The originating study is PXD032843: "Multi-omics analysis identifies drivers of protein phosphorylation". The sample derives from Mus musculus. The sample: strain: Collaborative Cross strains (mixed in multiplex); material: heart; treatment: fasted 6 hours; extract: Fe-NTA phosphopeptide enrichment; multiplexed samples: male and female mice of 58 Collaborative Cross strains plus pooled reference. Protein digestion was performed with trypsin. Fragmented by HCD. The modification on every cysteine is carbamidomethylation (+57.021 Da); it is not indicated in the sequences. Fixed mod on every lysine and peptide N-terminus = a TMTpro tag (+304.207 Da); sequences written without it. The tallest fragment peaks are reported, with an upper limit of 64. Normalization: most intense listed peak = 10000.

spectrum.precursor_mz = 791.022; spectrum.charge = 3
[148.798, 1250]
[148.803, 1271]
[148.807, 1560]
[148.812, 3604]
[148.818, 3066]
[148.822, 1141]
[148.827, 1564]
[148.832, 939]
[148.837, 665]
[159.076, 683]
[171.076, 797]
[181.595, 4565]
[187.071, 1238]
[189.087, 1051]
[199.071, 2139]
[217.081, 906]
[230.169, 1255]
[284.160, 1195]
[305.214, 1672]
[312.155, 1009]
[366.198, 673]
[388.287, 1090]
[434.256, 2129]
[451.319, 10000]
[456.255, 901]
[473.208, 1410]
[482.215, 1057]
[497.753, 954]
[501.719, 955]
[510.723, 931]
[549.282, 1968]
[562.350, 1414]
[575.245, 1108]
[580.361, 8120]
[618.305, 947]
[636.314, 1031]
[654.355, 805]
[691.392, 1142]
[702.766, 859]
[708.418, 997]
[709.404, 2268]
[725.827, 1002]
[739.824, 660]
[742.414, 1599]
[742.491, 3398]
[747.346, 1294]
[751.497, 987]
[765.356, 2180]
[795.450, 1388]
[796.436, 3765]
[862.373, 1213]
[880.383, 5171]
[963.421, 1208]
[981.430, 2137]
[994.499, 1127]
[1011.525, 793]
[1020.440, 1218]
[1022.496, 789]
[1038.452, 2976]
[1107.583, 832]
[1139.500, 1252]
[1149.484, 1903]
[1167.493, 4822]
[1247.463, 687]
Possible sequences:
- EDSEDT(+79.97)GELSESQEK, probability 0.65
- EDSEDTGELS(+79.97)ESQEK, probability 0.20
The doubt is over which residue is modified.
Observed mass: 2370.044 Da
Fragment annotation, assuming the first: 159.08: internal GE-CO; 187.07: internal GE; 189.09: internal SE-CO; 199.07: internal SE-H2O; 217.08: internal SE; 305.21: tag ion; 434.26: b1; 451.32: y1; 497.75: y6-NH3^2+; 549.28: b2; 562.35: y2-H2O; 580.36: y2; 618.31: b3-H2O; 636.31: b3; 691.39: y3-NH3; 708.42: y3; 747.35: b4-H2O; 765.36: b4; 795.45: y4; 862.37: b5-H2O; 880.38: b5; 963.42: b6-H3PO4; 994.50: y6-NH3; 1011.53: y6; 1020.44: b7-H3PO4; 1107.58: y7-NH3; 1149.48: b8-H3PO4; 1247.46: b8